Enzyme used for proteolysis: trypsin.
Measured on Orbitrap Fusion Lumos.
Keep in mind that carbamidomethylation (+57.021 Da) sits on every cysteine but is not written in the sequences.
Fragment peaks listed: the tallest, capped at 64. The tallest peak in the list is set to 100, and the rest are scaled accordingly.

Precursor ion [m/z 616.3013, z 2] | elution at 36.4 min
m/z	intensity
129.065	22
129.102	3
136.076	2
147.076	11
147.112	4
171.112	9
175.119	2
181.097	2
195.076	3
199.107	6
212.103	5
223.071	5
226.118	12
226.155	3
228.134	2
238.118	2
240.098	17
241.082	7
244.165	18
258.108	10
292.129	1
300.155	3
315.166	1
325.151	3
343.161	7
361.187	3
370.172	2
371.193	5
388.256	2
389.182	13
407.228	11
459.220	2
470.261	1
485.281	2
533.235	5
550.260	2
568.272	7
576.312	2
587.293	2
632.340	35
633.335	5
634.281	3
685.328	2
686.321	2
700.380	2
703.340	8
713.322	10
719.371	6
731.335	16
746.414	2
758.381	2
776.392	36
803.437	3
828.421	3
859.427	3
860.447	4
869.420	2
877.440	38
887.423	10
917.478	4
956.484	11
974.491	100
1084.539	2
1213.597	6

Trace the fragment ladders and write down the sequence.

The precursor m/z of 616.3013 at charge 2+ translates to a neutral mass of 1230.588 Da.

We read the y series from the C-terminus, starting from water plus a proton (19.018):
y1 147.112: +128.094 = K
y2 244.165: +97.053 = P
y3 407.228: +163.063 = Y
y5 632.340: +225.112 = tentatively P + Q, order unknown
y6 719.371: +87.031 = S
y7 776.392: +57.021 = G
y8 877.440: +101.048 = T
y9 974.491: +97.051 = P
Last y ion to MH+: 257.10 = tentatively A + W, or E + Q, order unknown

Combined: [257.10 Da]PTGS[225.112 Da]YPK. These steps give only the mass of each gap.

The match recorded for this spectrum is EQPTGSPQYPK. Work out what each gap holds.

EQ accounts for the 257.10 gap (calc. 257.101).
PQ accounts for the 225.112 gap (calc. 225.111).
Peptide mass: 1230.588 Da (calculated).

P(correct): 99%
Explained peaks:
y1: 147.112
y2: 244.165
y3: 407.228
y5: 632.340
y6: 719.371
y7: 776.392
y8: 877.440
y9: 974.491
b2: 258.108
y1-H2O: 129.102
y2-H2O: 226.155
y7-H2O: 758.381
y8-H2O: 859.427
y9-H2O: 956.484
y10-H2O: 1084.539
b2-H2O: 240.098
b2-NH3: 241.082
int(PT-CO): 171.112
int(PT-H2O): 181.097
int(PT): 199.107
int(QP): 226.118
int(QY): 292.129
int(PTGS): 343.161
int(GSPQ): 370.172
int(PQY): 389.182
int(PTGSPQ): 568.272
Y immonium: 136.076